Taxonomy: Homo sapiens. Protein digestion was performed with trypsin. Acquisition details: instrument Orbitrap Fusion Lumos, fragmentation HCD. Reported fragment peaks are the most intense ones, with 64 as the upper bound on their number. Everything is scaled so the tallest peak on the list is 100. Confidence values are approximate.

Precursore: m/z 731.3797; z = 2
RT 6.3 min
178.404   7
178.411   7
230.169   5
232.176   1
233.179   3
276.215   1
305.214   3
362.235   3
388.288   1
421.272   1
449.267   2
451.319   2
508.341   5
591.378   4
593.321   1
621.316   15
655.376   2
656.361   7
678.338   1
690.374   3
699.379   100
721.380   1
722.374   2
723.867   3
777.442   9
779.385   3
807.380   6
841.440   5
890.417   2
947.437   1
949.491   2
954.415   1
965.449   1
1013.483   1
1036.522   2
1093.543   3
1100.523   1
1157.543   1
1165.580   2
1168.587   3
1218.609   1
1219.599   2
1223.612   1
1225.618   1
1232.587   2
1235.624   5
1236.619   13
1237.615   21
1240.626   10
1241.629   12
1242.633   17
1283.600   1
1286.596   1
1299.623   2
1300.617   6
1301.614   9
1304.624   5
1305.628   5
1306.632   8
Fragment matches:
- y1, 451.319
- y2, 508.341
- y3, 655.376
- y5, 841.440
- y7, 1013.483
- y8, 1100.523
- b1, 362.235
- b2, 449.267
- b4, 621.316
- b5, 678.338
- b6, 807.380
- b7, 954.415
- y3-CH4SO, 591.378
- y5-CH4SO, 777.442
- y7-CH4SO, 949.491
- y8-CH4SO, 1036.522
- b7-CH4SO, 890.417
- b8-CH4SO, 947.437
- a2, 421.272
- a4, 593.321
- a6, 779.385
- precursor-CH4SO²⁺, 699.379
- precursor-H2O²⁺, 722.374
- intact tag, 305.214
Call: (+304.21)-GSGDGEM(+15.99)GK(+304.21) (prob. 0.90)
Chemical formula: C47[13C]14H102N12[15N]4O22S
Share of listed intensity explained: 50%
Bond coverage: 7 of 8
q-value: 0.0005
Species: Homo sapiens
Order not shown by the fragments: G3-D4